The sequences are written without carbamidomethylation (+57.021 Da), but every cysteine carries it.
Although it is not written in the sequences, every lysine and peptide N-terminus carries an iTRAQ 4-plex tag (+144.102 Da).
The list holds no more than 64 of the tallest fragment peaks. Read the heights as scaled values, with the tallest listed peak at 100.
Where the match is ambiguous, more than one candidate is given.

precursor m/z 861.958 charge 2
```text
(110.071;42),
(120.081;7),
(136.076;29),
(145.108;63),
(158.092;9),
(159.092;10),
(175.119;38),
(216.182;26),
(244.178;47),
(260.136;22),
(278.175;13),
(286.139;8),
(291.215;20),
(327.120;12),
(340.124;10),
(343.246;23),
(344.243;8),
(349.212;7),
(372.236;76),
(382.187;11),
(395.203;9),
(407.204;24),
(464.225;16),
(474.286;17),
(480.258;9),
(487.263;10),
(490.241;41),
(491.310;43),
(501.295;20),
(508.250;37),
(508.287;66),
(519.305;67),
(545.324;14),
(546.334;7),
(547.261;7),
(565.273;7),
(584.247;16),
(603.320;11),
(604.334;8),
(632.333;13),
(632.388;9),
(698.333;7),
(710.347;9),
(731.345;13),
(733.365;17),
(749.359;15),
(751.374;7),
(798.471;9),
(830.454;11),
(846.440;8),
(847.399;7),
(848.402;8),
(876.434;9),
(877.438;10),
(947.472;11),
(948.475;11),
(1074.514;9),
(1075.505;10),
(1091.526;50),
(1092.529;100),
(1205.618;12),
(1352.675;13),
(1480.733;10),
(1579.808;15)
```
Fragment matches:
m/z 175.119: y1 +R
m/z 395.203: y3 +GY
m/z 508.287: y4 +L
m/z 710.347: y6 +SD
m/z 847.399: y7 +H
m/z 1091.526: y9 +PF
m/z 244.178: b1 +V
m/z 372.236: b2 +Q
m/z 519.305: b3 +F
m/z 632.388: b4 +I
m/z 158.092: y1-NH3
m/z 501.295: b3-H2O
m/z 216.182: a1
m/z 344.243: a2
m/z 491.310: a3
m/z 286.139: int. DLG
m/z 340.124: int. HSD
m/z 382.187: int. PFH
m/z 584.247: int. PFHSD
m/z 110.071: imm. H
m/z 120.081: imm. F
m/z 136.076: imm. Y
m/z 145.108: cleaved tag
Assignment: VQFIPFHSDLGYR
Certainty: 99%
Theoretical neutral mass: 1721.9011 Da | Intensity explained: 51% | Backbone bonds with an ion: 9 of 12 | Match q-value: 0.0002 | From protein: Lysophosphatidylserine lipase ABHD12 (Abhd12, Q99LR1) | Location: 359-371 | Neutral mass: 1721.901 Da

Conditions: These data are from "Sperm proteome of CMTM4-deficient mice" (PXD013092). The sample under study is from Mus musculus. Sample conditions: material: sperm; itraq mix: Cmtm4 knockout and wild type. Peptides were generated by digestion with trypsin. Mass spectrometer used: Q Exactive.